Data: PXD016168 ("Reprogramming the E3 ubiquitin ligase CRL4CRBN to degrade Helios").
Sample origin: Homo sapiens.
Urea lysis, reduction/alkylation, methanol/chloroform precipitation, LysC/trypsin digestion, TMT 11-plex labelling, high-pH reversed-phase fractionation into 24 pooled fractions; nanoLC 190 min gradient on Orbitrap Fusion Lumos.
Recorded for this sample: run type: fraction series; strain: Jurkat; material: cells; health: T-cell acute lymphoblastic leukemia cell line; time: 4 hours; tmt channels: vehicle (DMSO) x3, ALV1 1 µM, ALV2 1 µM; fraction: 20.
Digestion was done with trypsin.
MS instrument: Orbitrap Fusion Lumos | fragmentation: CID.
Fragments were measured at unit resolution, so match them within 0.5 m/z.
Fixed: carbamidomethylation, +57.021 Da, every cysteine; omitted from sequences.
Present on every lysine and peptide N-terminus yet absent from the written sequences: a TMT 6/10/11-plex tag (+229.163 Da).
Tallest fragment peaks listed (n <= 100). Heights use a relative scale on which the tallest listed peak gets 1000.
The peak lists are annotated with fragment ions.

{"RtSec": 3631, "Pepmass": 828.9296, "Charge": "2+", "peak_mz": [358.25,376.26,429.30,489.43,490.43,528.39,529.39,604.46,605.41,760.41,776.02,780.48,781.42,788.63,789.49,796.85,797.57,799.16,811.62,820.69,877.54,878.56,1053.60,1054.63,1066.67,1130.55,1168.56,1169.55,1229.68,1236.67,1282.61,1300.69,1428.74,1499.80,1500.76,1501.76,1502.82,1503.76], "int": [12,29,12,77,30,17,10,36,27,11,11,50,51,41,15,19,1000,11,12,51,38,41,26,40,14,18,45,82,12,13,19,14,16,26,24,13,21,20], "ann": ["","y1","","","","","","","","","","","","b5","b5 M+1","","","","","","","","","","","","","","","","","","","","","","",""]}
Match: QAVMEM(+15.99)MSQK (weak, 45%); else QAVMEMM(+15.99)SQK (weak, 40%)
Too few site-determining ions to place the modification firmly.
Protein match: Prefoldin subunit 5 (PFDN5, Q99471)
Residues: 129-138
Neutral mass: 1655.845 Da